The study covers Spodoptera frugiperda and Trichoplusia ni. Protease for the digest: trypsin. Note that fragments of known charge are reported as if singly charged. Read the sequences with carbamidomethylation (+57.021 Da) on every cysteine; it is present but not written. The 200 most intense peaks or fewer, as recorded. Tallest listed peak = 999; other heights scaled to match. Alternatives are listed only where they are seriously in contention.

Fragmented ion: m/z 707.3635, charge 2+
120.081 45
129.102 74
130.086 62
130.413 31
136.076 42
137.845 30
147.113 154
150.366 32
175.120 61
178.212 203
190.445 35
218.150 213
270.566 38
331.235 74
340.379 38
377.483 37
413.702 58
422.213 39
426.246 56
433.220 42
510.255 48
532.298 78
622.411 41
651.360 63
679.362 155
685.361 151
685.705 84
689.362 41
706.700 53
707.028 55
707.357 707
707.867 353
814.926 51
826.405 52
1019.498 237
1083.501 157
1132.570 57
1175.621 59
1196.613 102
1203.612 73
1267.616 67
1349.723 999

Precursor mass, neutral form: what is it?
1412.712 Da, calculated as (m/z − 1.00728) × 2.

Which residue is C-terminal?
Lysine, written K.

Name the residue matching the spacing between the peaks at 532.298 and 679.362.
With a residue mass of 147.068, phenylalanine (F) matches the gap of 147.064.

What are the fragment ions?
147.113  y1 +K
218.150  y2 +A
331.235  y3 +L
433.220  b3 +RFE
532.298  b4 +V
679.362  b5 +F
826.405  b6 +M(ox)
413.702  b6^2+
1083.501  b8 +QE
1267.616  b10 +LA
129.102  y1-H2O
130.086  y1-NH3
1019.498  b8-CH4SO
651.360  a5
120.081  F immonium

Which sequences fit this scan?
* RFEVFM(ox)QELAK	near certain, 99%

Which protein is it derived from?
5'-3' exoribonuclease 1 (LOC118281725, A0A9R0F1X0, Spodoptera frugiperda), residues 334 to 344; the same sequence is also encoded elsewhere (other genes: 2).

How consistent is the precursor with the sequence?
Error +0.2 ppm vs. calculated m/z 707.3634.